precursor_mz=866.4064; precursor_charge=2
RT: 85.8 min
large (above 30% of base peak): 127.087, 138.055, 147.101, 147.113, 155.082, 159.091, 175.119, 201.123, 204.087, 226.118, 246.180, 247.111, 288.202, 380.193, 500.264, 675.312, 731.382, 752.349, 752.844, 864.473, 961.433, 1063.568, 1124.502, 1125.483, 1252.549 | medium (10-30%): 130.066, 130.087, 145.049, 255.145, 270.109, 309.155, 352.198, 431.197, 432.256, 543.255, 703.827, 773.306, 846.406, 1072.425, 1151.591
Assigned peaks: internal-PG-CO (127.09), y(1)-NH3 (130.09), y(1) (147.11), internal-PG (155.08), immonium W (159.09), a(2) (201.12), internal-PGA (226.12), y(2) (246.18), internal-PGPG (309.16), internal-PGPGA (380.19), y(3) (432.26), internal-PGPGAY (543.26), y(12)^2+ (675.31), y(13)^2+ (703.83), y(6) (731.38), y(14)^2+ (752.35), y(14)^2+ isotope (752.84), y(7) (846.41), y(8) (961.43), y(9) (1124.50), y(11) (1252.55)
Hits: {"EVPGPGAYDDGNQWVK": "99%"}
Calculated mass: 1730.7900 Da; Share of listed intensity explained: 61%; Cleavages seen: 11 of 15; Protein: Uncharacterized protein (CHLRE_09g415650v5, A0A2K3DFZ1); Taxon: Chlamydomonas reinhardtii; Residues whose order the peaks leave open: E1-V2, G6-A7, G11-Q13

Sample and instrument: Derived from Chlamydomonas reinhardtii. Experimental condition: strain: 21gr (CC-1690, mt+); genotype: wild type; material: cilia. Proteolytic enzyme: trypsin. Peptides were fragmented with HCD and the spectra were recorded on Q Exactive HF.